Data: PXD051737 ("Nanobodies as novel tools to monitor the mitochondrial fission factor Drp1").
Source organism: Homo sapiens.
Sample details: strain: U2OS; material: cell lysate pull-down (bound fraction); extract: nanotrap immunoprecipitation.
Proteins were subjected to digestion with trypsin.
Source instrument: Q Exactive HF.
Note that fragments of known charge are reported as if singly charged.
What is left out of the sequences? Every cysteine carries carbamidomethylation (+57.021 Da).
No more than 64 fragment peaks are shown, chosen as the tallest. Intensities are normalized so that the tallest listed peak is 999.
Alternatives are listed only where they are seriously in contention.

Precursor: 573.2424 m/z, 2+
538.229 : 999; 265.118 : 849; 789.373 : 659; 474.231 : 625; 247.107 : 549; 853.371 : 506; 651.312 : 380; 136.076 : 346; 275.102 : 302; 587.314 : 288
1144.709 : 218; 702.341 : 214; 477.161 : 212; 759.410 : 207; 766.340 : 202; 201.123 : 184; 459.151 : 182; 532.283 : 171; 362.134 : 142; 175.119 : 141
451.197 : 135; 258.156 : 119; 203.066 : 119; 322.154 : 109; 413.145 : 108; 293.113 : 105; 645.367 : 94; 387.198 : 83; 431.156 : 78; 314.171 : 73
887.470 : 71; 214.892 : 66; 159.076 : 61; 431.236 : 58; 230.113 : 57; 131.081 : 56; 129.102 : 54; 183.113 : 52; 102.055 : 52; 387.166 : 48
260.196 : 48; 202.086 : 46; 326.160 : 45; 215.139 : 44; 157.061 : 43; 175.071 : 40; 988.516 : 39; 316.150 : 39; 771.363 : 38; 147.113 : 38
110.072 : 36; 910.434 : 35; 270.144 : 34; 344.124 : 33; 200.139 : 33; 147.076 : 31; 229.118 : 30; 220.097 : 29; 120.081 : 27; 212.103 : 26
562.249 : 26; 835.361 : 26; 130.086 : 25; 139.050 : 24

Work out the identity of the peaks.
102.055: a1 | 136.076: Imm-Y | 175.071: int. SD-28 | 175.119: y1 | 183.113: int. IS-18 | 201.123: int. IS | 203.066: int. SD | 229.118: int. DI | 258.156: y2-64 | 265.118: a2 | 275.102: b2-18 | 293.113: b2 | 316.150: int. SDI | 322.154: y2 | 326.160: y5^2 | 362.134: b3-18 | 387.198: y3-64 | 451.197: y3 | 474.231: y4-64 | 477.161: b4-18 | 538.229: y4 | 587.314: y5-64 | 651.312: y5 | 702.341: y6-64 | 766.340: y6 | 789.373: y7-64 | 835.361: y7-18 | 853.371: y7

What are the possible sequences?
EYSDISEM[+15.9949]R - confident, 99%